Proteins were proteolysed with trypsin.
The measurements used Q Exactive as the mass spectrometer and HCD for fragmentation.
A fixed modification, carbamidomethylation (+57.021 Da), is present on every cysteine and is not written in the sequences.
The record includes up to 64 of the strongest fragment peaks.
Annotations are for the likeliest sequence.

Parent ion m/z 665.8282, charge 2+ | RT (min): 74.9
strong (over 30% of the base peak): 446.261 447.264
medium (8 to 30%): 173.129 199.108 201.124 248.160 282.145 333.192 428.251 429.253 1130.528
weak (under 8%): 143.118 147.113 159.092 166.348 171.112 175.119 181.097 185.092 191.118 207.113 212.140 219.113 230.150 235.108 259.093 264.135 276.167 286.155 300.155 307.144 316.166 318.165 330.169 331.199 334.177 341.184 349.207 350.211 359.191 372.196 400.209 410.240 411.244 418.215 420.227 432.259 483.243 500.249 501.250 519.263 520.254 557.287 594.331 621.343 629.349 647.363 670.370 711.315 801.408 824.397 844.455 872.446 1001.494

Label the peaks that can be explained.
y1 +K	147.113
y2 +C	307.144
y3 +I	420.227
y4 +H	557.287
y5 +L	670.370
y6 +M	801.408
y7 +A	872.446
y8 +E	1001.494
y8(2+)	501.250
y9 +E	1130.528
b2 +TV	201.124
b3 +E	330.169
a2	173.129

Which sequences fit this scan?
TVEEAMLHICK 99%

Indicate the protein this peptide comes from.
RNA helicase (Rig1, A0A8I6GKW7), residues 420 to 430; it is shared, with other genes numbering 1.

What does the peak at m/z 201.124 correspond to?
At m/z 201.124 the ion is b2, which denotes the first 2 residues (TV), charge 1+.

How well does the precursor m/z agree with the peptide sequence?
Calc. m/z 665.8283, error -0.2 ppm.